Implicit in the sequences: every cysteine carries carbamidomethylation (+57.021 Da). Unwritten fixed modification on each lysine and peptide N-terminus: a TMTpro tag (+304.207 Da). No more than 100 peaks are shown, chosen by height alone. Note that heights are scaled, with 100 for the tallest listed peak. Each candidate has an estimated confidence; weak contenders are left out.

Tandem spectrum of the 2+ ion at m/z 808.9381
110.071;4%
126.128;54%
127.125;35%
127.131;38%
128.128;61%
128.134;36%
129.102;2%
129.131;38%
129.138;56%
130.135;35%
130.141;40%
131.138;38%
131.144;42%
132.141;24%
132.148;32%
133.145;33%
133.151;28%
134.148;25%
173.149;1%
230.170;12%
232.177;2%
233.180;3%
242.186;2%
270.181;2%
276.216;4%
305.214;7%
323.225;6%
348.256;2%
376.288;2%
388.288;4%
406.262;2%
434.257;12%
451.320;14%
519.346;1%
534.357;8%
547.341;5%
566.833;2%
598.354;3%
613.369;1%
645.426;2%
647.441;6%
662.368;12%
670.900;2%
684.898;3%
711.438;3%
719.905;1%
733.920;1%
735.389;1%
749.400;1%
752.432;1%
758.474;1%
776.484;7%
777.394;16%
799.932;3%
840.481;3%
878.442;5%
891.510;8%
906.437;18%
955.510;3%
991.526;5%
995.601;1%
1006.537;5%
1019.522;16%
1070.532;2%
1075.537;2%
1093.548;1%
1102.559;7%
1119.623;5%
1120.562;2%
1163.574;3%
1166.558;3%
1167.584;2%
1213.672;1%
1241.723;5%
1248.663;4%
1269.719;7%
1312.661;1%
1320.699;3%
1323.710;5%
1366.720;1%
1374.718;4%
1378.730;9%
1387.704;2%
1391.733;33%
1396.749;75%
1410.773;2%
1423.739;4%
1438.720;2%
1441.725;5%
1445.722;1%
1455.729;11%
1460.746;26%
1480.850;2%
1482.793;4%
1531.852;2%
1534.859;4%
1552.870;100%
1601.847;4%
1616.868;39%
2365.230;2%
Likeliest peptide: ELDDELM(ox)K, 99%
PTMs: oxidation on M7; Share of listed intensity explained: 68%; Protein: Ketimine reductase mu-crystallin (Crym, Q9QYU4); Residues: 234-241; Organism: Rattus norvegicus; Observed mass: 1615.862 Da; Order not shown by the fragments: none
Fragment annotation: 126.13 is tag reporter; 127.13 is tag reporter; 127.13 is tag reporter; 128.13 is tag reporter; 128.13 is tag reporter; 129.13 is tag reporter; 129.14 is tag reporter; 130.14 is tag reporter; 130.14 is tag reporter; 131.14 is tag reporter; 131.14 is tag reporter; 132.14 is tag reporter; 132.15 is tag reporter; 133.15 is tag reporter; 133.15 is tag reporter; 134.15 is tag reporter; 305.21 is tag ion; 406.26 is a1; 434.26 is b1; 451.32 is y1; 519.35 is a2; 534.36 is y2-CH4SO; 547.34 is b2; 598.35 is y2; 647.44 is y3-CH4SO; 662.37 is b3; 711.44 is y3; 749.40 is a4; 776.48 is y4-CH4SO; 777.39 is b4; 799.93 is parent-H2O^2; 840.48 is y4; 878.44 is a5; 891.51 is y5-CH4SO; 906.44 is b5; 955.51 is y5; 991.53 is a6; 1006.54 is y6-CH4SO; 1019.52 is b6; 1070.53 is y6; 1102.56 is b7-CH4SO; 1119.62 is y7-CH4SO; 1166.56 is b7; 1616.87 is parent

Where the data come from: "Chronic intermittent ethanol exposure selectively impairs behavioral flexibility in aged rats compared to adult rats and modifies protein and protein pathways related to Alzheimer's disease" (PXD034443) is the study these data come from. Taxonomy: Rattus norvegicus. Experimental condition: material: hippocampus; time: young adult (8 weeks old at start); tmt mix: ethanol gavage and water gavage rats; fraction: 14. Digestion was done with trypsin. These spectra were measured on Q Exactive HF.